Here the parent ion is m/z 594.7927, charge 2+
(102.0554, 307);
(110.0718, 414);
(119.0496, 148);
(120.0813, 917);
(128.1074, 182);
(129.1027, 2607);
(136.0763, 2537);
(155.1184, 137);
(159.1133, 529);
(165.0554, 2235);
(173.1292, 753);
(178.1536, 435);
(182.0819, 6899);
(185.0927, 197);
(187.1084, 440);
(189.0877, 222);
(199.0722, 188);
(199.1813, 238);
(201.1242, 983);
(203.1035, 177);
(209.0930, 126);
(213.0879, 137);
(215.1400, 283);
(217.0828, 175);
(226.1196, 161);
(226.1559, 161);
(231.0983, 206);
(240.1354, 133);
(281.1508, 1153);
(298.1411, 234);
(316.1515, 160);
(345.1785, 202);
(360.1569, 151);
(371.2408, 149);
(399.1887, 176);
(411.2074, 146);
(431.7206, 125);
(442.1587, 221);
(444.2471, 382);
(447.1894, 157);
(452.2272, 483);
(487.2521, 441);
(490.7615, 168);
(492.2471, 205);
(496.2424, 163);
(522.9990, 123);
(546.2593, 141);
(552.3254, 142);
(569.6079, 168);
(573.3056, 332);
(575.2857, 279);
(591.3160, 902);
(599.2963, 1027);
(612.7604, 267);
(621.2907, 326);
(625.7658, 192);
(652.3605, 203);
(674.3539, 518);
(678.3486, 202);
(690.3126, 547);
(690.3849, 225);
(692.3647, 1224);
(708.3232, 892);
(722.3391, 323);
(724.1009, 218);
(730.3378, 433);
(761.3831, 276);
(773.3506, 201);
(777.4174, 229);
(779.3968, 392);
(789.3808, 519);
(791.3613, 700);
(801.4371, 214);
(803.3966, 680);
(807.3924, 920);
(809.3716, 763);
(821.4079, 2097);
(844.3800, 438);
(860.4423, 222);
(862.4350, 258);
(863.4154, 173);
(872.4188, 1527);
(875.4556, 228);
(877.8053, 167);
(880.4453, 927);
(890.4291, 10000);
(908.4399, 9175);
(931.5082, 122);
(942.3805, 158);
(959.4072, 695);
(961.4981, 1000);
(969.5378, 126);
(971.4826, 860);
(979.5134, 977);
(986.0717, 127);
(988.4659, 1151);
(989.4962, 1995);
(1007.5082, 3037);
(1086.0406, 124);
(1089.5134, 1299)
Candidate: VTDKFTESVY
ID confidence: 0.99
Precursor mass error: -0.1 ppm
Bonds covered: 9 of 9
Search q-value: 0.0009
From protein: BLOC-1-related complex subunit 8 (BORCS8, Q96FH0)
Protein positions: 13-22
Species: Homo sapiens
Order taken from the database: none
Annotated peaks:
| m/z | ion |
|---|---|
| 890.4291 | b8-18 |
| 908.4399 | b8 |
| 182.0819 | y1 |
| 1007.5082 | b9 |
| 136.0763 | Imm-Y |
| 821.4079 | b7 |
| 989.4962 | b9-18 |
| 1089.5134 | y9 |
| 692.3647 | b6 |
| 281.1508 | y2 |
| 988.4659 | y8 |
| 201.1242 | b2 |
| 979.5134 | a9 |
| 880.4453 | a8 |
| 120.0813 | Imm-F |
| 591.3160 | b5 |
| 173.1292 | a2 |
| 803.3966 | b7-18 |
| 159.1133 | SV-28 internal |
| 674.3539 | b6-18 |
| 187.1084 | SV internal |
| 444.2471 | b4 |
| 573.3056 | b5-18 |
| 102.0554 | Imm-E |
| 298.1411 | b3-18 |
| 189.0877 | TD-28 internal |
| 231.0983 | TE internal |
| 492.2471 | TDKF internal |
| 345.1785 | TDK internal |
| 199.0722 | TD-18 internal |
| 203.1035 | TE-28 internal |
| 217.0828 | TD internal |
| 316.1515 | b3 |
| 411.2074 | b7(2+) |
| 213.0879 | TE-18 internal |

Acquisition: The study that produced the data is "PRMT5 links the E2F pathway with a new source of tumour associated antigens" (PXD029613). The sample was prepared from Homo sapiens. Recorded for this sample: strain: HCT116; material: colon cancer cells. Take into account that no protease digestion was applied to these peptides. The measurements were made on Orbitrap Fusion Lumos.